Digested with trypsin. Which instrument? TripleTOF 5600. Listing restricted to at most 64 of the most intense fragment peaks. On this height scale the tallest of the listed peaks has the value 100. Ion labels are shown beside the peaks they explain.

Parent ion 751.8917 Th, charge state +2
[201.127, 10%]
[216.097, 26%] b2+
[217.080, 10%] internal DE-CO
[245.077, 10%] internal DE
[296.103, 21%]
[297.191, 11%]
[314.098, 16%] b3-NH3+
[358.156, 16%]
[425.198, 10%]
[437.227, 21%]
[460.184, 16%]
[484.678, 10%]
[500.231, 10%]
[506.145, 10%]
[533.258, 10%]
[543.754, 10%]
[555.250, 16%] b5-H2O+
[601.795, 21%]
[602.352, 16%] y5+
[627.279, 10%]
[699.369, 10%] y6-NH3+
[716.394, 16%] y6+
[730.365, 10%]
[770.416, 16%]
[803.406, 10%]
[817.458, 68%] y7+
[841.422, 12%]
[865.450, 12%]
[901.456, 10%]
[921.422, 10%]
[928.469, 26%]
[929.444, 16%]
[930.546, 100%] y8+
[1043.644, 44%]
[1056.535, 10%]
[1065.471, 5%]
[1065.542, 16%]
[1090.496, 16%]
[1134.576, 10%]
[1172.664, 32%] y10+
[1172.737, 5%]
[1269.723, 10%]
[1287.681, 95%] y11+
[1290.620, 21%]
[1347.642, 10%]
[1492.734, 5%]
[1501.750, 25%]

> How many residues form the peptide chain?
The peptide has 13 residues.

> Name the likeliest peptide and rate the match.
SQDEIITNSQVLR
P(correct): 99%

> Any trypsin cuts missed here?
Zero.

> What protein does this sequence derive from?
Collagen alpha-1(XII) chain (A0A8C7QTA8), residues 1297 to 1309 (other genes whose proteins hold it: 17).

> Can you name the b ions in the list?
b2.